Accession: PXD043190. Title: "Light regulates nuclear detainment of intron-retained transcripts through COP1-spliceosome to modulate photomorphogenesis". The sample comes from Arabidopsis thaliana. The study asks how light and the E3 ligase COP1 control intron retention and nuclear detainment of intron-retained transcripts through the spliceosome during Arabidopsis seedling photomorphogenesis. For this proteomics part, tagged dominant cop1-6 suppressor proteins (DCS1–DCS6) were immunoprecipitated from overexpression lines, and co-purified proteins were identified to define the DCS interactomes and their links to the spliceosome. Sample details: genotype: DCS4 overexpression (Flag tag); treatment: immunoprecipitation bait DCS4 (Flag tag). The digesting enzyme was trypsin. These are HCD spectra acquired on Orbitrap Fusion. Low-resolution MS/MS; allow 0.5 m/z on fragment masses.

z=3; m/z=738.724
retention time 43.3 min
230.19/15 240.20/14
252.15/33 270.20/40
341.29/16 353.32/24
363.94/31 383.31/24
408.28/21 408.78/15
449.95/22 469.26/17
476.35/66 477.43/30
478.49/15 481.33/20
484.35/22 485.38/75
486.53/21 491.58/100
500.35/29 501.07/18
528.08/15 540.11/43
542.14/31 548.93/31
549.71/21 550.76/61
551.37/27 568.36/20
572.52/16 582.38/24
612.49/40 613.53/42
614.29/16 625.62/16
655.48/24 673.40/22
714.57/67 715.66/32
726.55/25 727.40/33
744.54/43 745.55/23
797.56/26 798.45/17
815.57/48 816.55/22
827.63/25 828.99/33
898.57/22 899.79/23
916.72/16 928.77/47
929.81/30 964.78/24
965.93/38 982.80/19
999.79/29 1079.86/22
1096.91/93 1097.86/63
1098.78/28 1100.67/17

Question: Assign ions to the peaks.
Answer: 270.20 (b3), 341.29 (b4), 485.38 (y5), 486.53 (y5+i), 568.36 (b7-H2O), 613.53 (y6), 655.48 (b8-H2O), 673.40 (b8), 714.57 (y7), 715.66 (y7+i), 726.55 (b9-H2O), 744.54 (b9), 745.55 (b9+i), 797.56 (b10-H2O), 798.45 (b10-H2O+i), 815.57 (b10), 816.55 (b10+i), 827.63 (y8), 898.57 (b11-H2O), 916.72 (b11), 928.77 (y9), 929.81 (y9+i), 999.79 (y10), 1096.91 (y11), 1097.86 (y11+i), 1100.67 (b13-H2O)

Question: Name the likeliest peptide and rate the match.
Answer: TPAASSASAATTTPATLTKPVGVN - secure

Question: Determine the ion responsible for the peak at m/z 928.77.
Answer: m/z 928.77 = y9; the last 9 residues (TLTKPVGVN), charge 1+.

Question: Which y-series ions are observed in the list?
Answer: y5, y6, y7, y8, y9, y10 and y11.

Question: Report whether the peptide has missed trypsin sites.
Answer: No site was missed.

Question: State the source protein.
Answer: Phospho-2-dehydro-3-deoxyheptonate aldolase (At1g22410, Q9SK84), residues 46 to 69 (other genes whose proteins hold it: 2).